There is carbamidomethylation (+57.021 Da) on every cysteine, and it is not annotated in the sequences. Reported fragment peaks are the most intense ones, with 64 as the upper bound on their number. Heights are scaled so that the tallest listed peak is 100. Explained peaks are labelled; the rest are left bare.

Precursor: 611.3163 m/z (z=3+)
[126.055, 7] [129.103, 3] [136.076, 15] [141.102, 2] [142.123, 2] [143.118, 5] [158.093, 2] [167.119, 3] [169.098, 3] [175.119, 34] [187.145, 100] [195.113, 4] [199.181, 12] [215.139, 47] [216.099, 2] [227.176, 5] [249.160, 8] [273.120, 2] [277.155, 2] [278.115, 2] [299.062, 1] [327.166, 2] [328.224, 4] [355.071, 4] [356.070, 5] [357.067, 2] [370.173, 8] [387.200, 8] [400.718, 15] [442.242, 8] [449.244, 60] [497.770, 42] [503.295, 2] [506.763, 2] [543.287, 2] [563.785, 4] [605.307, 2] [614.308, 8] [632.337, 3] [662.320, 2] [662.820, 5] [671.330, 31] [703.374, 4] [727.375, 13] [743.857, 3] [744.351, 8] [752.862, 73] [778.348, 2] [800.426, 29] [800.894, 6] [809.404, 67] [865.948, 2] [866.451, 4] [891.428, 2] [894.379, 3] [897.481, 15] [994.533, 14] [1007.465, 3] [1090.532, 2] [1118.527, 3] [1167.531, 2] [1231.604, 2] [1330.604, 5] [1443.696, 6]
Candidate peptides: unassigned
Measured neutral mass: 1830.927 Da

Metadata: Digested with trypsin. Measured on Q Exactive HF (HCD).